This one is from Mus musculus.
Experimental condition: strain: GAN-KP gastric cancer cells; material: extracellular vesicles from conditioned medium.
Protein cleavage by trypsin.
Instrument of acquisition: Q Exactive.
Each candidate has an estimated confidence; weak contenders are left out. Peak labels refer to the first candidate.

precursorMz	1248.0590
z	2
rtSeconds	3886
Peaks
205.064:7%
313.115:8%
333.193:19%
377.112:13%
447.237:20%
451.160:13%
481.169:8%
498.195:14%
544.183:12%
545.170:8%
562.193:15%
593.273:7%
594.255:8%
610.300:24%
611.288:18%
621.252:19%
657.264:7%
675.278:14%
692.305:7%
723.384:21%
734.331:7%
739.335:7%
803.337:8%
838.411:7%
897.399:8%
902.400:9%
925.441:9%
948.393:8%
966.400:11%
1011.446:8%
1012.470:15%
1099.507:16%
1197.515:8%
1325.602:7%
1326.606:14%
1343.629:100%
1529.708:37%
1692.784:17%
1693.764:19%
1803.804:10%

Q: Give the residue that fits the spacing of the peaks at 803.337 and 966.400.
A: The step is 163.063; tyrosine (Y) has residue mass 163.063 and matches it.

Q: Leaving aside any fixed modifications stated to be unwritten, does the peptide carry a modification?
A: Yes, namely oxidation on M1.

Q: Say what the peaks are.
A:
333.193 y2 +WK
447.237 y3 +N
610.300 y4 +Y
723.384 y5 +L
838.411 y6 +D
925.441 y7 +S
1012.470 y8 +S
1099.507 y9 +S
1343.629 y11 +PF
1529.708 y12 +W
1692.784 y13 +Y
205.064 b2 +M(+15.99)G
377.112 b4 +GD
562.193 b6 +GQ
675.278 b7 +L
803.337 b8 +Q
966.400 b9 +Y
593.273 y4-NH3
1326.606 y11-NH3
1803.804 y14-NH3
902.400 y14-NH3^2
313.115 b4-CH4SO
498.195 b6-CH4SO
544.183 b6-H2O
545.170 b6-NH3
657.264 b7-H2O
739.335 b8-CH4SO
948.393 b9-H2O
621.252 int. PFSSSD

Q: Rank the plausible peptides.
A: M(+15.99)GGDGQLQYWPFSSSDLYNWK, high